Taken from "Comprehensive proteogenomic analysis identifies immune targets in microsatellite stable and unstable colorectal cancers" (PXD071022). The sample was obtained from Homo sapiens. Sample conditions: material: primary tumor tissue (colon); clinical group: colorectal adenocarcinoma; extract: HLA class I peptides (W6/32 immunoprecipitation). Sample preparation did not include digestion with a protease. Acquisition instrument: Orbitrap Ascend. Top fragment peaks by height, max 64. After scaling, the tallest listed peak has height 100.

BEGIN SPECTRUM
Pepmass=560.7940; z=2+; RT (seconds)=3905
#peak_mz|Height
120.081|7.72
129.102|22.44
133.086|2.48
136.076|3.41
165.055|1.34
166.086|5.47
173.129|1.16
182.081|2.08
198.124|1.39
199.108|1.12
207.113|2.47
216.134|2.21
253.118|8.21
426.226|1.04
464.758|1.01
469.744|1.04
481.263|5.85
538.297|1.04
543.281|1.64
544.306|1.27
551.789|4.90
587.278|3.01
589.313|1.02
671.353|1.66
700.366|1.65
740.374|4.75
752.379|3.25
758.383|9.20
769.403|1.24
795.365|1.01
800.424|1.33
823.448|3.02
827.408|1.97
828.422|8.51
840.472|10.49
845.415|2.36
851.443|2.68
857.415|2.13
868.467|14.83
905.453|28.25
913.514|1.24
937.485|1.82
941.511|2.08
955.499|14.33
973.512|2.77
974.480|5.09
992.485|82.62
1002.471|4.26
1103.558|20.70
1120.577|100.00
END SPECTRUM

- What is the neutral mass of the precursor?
  That works out to 1119.573 Da: (m/z − 1.00728) × 2.

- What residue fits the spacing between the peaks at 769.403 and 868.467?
  It works out to 99.064, which fits valine (V) (residue mass 99.068).

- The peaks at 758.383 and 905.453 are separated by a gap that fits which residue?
  The gap amounts to 147.070; the matching residue is phenylalanine (F) at residue mass 147.068.

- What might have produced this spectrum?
  KSFSRYVSF
Conf.: 99%
Runners-up: none in contention

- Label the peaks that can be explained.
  [(1120.577, "p"), (992.485, "y8"), (905.453, "y7"), (868.467, "b7"), (955.499, "b8"), (840.472, "a7"), (758.383, "y6"), (253.118, "y2"), (120.081, "F immonium"), (166.086, "y1"), (974.480, "y8-H2O"), (551.789, "p-H2O²⁺"), (740.374, "y6-H2O"), (136.076, "Y immonium"), (752.379, "b6-NH3"), (851.443, "b7-NH3"), (216.134, "b2"), (937.485, "b8-H2O"), (671.353, "y5"), (198.124, "b2-H2O"), (769.403, "b6"), (199.108, "b2-NH3"), (469.744, "b8-NH3²⁺"), (426.226, "b7-NH3²⁺"), (589.313, "b5-NH3")]
Likely co-fragmented peptide: RTEEALQLY [z=2] - y1 182.081, b5 587.278, b6 700.366, b7 828.422, b8 941.511